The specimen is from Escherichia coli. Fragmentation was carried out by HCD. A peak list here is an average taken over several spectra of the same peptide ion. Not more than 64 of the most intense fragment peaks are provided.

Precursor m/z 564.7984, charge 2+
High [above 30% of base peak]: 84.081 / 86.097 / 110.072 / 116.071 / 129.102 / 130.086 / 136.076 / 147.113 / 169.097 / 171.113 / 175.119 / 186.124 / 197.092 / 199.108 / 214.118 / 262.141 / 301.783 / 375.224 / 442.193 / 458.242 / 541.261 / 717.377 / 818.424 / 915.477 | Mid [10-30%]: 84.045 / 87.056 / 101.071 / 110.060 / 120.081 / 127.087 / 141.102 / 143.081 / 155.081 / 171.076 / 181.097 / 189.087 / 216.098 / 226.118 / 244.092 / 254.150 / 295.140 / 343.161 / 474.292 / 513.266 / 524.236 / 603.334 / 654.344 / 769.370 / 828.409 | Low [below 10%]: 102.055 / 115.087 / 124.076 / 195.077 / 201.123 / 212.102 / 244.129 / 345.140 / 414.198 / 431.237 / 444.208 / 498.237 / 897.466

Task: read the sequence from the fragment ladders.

Precursor m/z 564.7984 at 2+ works out to 1127.582 Da neutral mass.

y ladder (C-terminus first), start = water + proton (19.018):
y1 147.113: +128.095 = K
y2 262.141: +115.028 = D
y3 375.224: +113.083 = L/I
y4 474.292: +99.068 = V
y5 603.334: +129.042 = E
y6 717.377: +114.043 = N
y7 818.424: +101.047 = T
y8 915.477: +97.053 = P
Remainder from the last y ion to MH+: 213.11 = a gap that fits G + R, or N + V (order open)

That gives {213.11}PTNEVLDK; these steps do not settle the rest. Leu and Ile weigh the same, so both are written L.

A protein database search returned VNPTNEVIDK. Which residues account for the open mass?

213.11 Da is VN, whose residues add up to 213.111.
Calculated mass 1127.582 Da; observed 1127.582 Da.

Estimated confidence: 0.99
Identified fragments:
immonium E-18: 84.045
immonium K-17: 84.081
immonium L/I: 86.097
immonium N: 87.056
immonium E: 102.055
y_1-18: 129.102
y_1-17: 130.086
y_1: 147.113
internal PT-28: 171.113
internal PT-18: 181.097
a_2: 186.124
b_2-17: 197.092
internal PT: 199.108
internal NP: 212.102
b_2: 214.118
internal TN: 216.098
internal NE: 244.092
y_2-18: 244.129
y_2: 262.141
internal NEV: 343.161
internal TNE: 345.140
y_3: 375.224
internal PTNE: 442.193
internal TNEV: 444.208
y_8^2: 458.242
y_4: 474.292
internal PTNEV: 541.261
y_5: 603.334
internal PTNEVI: 654.344
y_6: 717.377
y_7: 818.424
y_8-18: 897.466
y_8: 915.477